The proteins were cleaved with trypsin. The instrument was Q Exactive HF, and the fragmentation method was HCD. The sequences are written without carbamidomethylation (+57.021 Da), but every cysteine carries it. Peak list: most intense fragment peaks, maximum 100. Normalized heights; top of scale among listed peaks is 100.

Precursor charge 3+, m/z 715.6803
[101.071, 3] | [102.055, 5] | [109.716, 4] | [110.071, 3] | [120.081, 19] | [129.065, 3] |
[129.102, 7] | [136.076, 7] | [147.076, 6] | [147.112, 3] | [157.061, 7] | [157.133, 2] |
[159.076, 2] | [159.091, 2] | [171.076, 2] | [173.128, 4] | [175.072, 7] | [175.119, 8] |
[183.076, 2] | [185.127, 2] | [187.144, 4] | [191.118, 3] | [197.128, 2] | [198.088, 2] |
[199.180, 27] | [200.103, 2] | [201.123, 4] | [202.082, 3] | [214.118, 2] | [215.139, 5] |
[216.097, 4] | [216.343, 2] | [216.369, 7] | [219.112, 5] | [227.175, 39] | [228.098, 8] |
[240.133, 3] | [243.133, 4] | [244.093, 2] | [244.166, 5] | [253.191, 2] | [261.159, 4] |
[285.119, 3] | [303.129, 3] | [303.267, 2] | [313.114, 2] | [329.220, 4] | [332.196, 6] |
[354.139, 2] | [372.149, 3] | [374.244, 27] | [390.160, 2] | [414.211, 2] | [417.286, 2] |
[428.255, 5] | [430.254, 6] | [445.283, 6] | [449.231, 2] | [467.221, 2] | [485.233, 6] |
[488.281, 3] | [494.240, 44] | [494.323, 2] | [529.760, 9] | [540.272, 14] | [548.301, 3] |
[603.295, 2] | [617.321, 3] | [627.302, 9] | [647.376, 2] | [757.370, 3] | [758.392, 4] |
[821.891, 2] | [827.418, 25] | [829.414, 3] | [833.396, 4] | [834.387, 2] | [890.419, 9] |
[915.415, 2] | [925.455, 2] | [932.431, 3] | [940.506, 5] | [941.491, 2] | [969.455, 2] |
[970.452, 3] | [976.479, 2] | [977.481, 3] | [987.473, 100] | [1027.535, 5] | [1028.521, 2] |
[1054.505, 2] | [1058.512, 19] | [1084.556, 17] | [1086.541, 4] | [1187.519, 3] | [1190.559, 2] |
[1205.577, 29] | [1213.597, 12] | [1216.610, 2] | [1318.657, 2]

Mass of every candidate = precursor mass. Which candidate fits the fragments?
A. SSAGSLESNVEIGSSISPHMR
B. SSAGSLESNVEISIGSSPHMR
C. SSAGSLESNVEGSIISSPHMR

Candidate C. The matched b and y ions number 13 for A, 11 for B and 15 for C.

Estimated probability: 0.99
Interpreted peaks: 102.055 imm E, 110.071 imm H, 147.076 a2, 157.061 b2-H2O, 175.072 b2, 175.119 y1, 198.088 internal SAG-H2O, 216.097 internal SAG, 228.098 b3-H2O, 285.119 b4-H2O, 303.129 b4, 372.149 b5-H2O, 390.160 b5, 414.211 y7^2+, 485.233 b6-H2O, 540.272 y4, 627.302 y5, 757.370 y14^2+, 821.891 y15^2+, 827.418 y7, 915.415 b10-NH3, 932.431 b10, 940.506 y8, 977.481 y19-NH3^2+, 1027.535 y9, 1084.556 y10, 1187.519 b13-H2O, 1213.597 y11
Probable co-eluting peptide: ILFAPGSEEAIER (2+, m/z 716.38): 227.175 b2, 374.244 b3, 445.283 b4, 488.281 y4, 617.321 y5, 833.396 y7, 890.419 y8, 987.473 y9, 1058.512 y10, 1205.577 y11, 1318.657 y12